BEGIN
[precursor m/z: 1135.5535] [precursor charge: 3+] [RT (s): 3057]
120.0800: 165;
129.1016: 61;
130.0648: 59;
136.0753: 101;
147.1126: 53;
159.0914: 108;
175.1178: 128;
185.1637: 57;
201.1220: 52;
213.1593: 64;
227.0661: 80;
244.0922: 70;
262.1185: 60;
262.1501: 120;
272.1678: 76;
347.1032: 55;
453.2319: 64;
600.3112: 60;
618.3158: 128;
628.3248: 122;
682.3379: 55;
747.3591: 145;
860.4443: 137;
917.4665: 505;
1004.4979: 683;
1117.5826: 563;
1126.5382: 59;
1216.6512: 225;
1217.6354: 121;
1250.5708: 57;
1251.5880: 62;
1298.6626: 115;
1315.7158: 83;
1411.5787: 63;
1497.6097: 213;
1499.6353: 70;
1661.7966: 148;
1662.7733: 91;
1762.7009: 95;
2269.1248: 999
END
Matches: {"QDLSAIAQTLQEWC[Carbamidomethyl]VGC[Carbamidomethyl]EVVLSGIEEQVSR": "90%"}
Mods: carbamidomethylation on C14 and carbamidomethylation on C17
Chemical formula: C144H234N40O51S2
Monoisotopic mass: 3403.6388 Da
Precursor mass error: -0.0 ppm
Intensity explained: 60%
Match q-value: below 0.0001
Measured neutral mass: 3403.639 Da
Order taken from the database: Q1-D2, L3-I6, A7-E12, W13-V15, G16-E18, E26-V28
Labelled peaks:
175.1178 y1+
262.1501 y2+
618.3158 y5+
747.3591 y6+
860.4443 y7+
917.4665 y8+
1004.4979 y9+
1117.5826 y10+
1216.6512 y11+
1315.7158 y12+
1661.7966 y15+
244.0922 b2+
628.3248 b6+
1298.6626 b12+
600.3112 y5-H2O+
227.0661 b2-NH3+
682.3379 b7-NH3+
185.1637 int VL-CO
201.1220 int LS
213.1593 int VL
347.1032 int GC[Carbamidomethyl]E
159.0914 imm(W)

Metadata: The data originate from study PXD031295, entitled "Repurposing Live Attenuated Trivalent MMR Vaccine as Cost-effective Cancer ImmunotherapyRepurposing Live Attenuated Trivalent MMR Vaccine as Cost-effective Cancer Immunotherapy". Sample origin: Mus musculus. Sample conditions: strain: Hepa 1-6 syngeneic tumor; material: tumor tissue, formalin-fixed paraffin-embedded. The enzyme used for digestion was trypsin. Instrument = Orbitrap Exploris 480.